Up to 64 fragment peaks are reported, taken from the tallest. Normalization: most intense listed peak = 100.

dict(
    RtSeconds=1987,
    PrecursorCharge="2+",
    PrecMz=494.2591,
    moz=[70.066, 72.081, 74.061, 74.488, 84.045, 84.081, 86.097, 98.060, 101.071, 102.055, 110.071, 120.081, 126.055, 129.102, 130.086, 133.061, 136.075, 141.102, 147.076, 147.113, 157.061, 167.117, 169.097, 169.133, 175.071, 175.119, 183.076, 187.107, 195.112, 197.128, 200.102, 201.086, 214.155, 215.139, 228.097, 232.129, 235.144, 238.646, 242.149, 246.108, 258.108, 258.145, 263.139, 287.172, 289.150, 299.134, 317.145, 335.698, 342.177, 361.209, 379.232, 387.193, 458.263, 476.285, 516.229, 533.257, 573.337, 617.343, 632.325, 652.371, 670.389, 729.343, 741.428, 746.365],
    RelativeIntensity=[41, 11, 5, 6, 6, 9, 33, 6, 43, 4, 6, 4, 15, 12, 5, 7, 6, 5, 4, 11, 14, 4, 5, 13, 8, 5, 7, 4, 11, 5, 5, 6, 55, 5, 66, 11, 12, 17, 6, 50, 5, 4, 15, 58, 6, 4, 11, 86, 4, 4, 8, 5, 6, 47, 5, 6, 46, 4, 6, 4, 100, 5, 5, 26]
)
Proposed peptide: [Carbamidomethyl]-AINVQEEK
Confidence: 60%
Peaks accounted for:
72.08  imm. V
84.05  imm. E-H2O
84.08  imm. K-NH3
86.10  imm. L/I
101.07  a1+
102.06  imm. E
129.10  y1-H2O+
130.09  y1-NH3+
147.11  y1+
214.16  a2+
242.15  b2+
258.15  y2-H2O+
342.18  int(NVQ)
516.23  y4-NH3+
533.26  y4+
632.33  y5+
729.34  y6-NH3+
746.37  y6+

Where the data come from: The sample derives from Mus musculus. The sample: genotype: wild type. The proteins had been digested by trypsin. MS/MS on Q Exactive Plus, fragmentation by HCD.